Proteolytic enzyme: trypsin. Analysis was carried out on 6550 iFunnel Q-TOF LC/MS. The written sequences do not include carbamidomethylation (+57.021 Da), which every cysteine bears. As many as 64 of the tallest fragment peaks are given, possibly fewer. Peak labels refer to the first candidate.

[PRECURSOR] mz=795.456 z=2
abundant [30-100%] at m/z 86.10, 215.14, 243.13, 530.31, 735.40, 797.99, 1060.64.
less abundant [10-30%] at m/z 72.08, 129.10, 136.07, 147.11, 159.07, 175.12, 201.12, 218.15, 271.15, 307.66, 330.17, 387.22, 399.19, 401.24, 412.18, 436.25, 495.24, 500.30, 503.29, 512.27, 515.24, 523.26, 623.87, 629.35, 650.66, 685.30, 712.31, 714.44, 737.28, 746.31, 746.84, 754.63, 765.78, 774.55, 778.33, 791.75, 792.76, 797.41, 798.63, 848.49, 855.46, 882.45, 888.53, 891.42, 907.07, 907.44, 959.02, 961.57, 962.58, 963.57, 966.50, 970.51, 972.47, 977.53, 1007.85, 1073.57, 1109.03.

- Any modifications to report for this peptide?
  Negative.

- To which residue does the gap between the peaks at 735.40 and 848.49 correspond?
  The distance between the peaks is 113.09, which fits the residue mass of leucine or isoleucine (L/I), 113.08.

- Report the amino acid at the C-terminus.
  Lysine (K).

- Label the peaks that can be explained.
  - imm(V), 72.08
- imm(L/I), 86.10
- y1-H2O, 129.10
- y1, 147.11
- y2-NH3, 201.12
- a2, 215.14
- y2, 218.15
- b2, 243.13
- b3, 330.17
- int(SSLV), 387.22
- b4-H2O, 399.19
- y4, 436.25
- b5-H2O, 512.27
- b6, 629.35
- y7, 735.40
- y8, 848.49
- y9, 961.57
- y10, 1060.64

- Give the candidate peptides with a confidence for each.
  LESSLVLLVEAAFAK (prob. 99%)

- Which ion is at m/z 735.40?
  mz=735.40; ion=y7; description=the last 7 residues (VEAAFAK), charge 1+